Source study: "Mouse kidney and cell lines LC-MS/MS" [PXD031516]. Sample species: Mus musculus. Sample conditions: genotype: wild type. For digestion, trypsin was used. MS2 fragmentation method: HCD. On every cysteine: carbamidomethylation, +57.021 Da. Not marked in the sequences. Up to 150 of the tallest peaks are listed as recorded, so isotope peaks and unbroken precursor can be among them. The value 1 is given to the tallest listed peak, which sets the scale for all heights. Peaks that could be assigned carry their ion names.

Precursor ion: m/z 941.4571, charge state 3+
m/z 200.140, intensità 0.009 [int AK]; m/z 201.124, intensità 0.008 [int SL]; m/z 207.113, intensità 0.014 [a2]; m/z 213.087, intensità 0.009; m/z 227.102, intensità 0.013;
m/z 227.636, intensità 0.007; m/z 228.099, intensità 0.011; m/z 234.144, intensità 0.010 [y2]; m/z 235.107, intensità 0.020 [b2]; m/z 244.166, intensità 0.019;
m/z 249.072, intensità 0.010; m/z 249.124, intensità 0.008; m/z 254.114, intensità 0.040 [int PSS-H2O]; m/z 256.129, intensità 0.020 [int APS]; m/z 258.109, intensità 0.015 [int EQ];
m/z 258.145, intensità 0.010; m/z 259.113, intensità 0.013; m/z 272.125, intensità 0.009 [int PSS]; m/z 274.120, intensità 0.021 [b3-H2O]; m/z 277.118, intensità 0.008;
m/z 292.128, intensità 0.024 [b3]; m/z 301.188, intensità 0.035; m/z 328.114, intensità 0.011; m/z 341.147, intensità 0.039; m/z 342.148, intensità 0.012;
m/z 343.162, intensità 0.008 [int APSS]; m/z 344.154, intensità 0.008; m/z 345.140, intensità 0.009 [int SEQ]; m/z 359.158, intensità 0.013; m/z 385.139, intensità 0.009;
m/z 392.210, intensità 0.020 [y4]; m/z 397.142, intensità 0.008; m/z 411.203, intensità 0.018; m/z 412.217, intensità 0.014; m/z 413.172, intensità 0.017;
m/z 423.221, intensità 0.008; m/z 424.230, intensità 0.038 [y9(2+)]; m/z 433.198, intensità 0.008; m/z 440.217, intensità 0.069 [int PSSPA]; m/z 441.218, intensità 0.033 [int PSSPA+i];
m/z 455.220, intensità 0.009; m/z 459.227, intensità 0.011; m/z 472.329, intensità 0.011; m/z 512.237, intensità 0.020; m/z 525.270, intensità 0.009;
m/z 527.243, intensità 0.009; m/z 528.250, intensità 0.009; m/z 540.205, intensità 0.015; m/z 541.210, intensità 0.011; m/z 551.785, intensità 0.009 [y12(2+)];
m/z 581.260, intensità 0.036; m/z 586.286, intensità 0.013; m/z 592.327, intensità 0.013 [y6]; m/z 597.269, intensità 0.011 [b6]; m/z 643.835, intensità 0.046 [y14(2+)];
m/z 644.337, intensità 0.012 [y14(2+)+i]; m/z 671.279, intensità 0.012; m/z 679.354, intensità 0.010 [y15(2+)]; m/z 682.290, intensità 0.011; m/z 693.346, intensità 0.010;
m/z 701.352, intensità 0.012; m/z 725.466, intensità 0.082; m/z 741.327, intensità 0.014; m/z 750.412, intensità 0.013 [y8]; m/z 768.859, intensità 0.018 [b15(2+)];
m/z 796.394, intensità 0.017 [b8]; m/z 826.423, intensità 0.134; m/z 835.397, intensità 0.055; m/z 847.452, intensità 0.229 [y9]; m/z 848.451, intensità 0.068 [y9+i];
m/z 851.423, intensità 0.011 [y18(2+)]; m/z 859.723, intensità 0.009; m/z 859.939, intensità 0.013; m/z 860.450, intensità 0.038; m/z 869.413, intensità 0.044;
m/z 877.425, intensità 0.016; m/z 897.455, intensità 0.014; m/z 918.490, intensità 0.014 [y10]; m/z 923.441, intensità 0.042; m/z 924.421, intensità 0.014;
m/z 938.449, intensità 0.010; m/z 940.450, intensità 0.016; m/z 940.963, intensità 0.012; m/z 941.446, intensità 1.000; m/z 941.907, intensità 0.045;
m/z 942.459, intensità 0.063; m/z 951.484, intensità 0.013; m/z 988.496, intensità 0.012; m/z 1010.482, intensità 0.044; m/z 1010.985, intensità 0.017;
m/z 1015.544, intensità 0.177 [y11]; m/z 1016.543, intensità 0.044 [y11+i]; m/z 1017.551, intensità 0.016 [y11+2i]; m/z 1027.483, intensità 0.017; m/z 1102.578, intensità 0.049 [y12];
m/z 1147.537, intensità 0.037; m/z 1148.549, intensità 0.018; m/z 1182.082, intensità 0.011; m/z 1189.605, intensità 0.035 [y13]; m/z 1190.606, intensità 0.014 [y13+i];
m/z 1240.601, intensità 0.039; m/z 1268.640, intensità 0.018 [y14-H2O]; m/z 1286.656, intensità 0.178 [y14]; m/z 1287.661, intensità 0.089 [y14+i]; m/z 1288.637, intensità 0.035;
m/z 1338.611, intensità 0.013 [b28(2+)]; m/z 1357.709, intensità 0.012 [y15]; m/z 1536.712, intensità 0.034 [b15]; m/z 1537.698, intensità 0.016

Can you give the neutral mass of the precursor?
2821.349 Da, obtained as 3 × (m/z − 1.00728).

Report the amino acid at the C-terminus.
K (lysine).

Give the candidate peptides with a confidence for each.
FSGFSAAKPNNSEQAPSSPAPGTSLSASK
Est. probability: 99%
Alternatives: -

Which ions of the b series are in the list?
b2, b3, b6, b8, b15 and b28.

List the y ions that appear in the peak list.
y2, y4, y6, y8, y9, y10, y11, y12, y13, y14, y15 and y18.

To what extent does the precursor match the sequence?
The deviation from the calculated m/z of 941.4579 is -0.8 ppm.

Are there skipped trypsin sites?
Zero missed sites.